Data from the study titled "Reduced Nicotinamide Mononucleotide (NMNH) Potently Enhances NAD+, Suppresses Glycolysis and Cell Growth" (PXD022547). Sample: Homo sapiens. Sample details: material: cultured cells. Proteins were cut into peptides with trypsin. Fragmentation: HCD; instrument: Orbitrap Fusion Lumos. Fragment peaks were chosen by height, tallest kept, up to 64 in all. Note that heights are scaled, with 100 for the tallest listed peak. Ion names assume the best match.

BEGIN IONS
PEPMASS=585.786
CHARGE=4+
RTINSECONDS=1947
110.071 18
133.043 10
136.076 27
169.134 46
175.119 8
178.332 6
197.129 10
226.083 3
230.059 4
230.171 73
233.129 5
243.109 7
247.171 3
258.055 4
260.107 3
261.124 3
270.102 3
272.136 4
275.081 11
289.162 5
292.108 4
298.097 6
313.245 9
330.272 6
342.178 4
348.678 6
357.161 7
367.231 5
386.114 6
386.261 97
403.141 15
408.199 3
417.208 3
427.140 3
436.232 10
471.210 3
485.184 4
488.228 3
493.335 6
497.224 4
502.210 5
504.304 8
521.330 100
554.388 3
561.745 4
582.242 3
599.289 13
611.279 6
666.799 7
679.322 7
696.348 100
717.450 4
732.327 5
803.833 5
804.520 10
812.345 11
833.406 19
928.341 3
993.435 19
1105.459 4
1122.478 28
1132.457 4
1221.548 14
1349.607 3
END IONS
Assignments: y(1) (175.119), y(2) (289.162), y(3) (436.232), y(4) (599.289), y(5) (696.348), y(5)^2 (348.678), y(6) (833.406), y(6)^2 (417.208), y(7) (993.435), y(7)^2 (497.224), y(8) (1122.478), y(8)^2 (561.745), y(9) (1221.548), y(9)^2 (611.279), y(10) (1349.607), y(11)^2 (732.327), y(12)^2 (812.345), b(2) (521.330), b(4) (717.450), y(2)-17 (272.136), y(5)-17 (679.322), y(8)-17 (1105.459), y(10)-17^2 (666.799), y(12)-17^2 (803.833), b(2)-17 (504.304), a(2) (493.335), PV-28 internal (169.134), PV internal (197.129), PY-28 internal (233.129), NQ internal (243.109), VC[+57.0215] internal (260.107), PY internal (261.124), C[+57.0215]H-28 internal (270.102), C[+57.0215]N internal (275.081), C[+57.0215]H internal (298.097), NQV internal (342.178), PVC[+57.0215] internal (357.161), C[+57.0215]NQ internal (403.141), EC[+57.0215]H internal (427.140), VC[+57.0215]NQ internal (502.210), K[+229.1629]PV internal (554.388), Imm-H (110.071), Imm-C(cam) (133.043), Imm-Y (136.076), whole tag (230.171)
Proposed peptides: {"YK[+229.1629]PVC[+57.0215]NQVEC[+57.0215]HPYFNR": "high"}
Mods: a TMT 6/10/11-plex tag on K2, carbamidomethylation on C5 and carbamidomethylation on C10 | Calculated monoisotopic mass: 2339.1142 Da | Share of listed intensity explained: 79% | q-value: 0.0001 | Protein: Aldo-keto reductase family 1 member C3 (AKR1C3, P42330) | Precursor neutral mass: 2339.115 Da | Stretches of unproven order: Y1-K2, P3-V4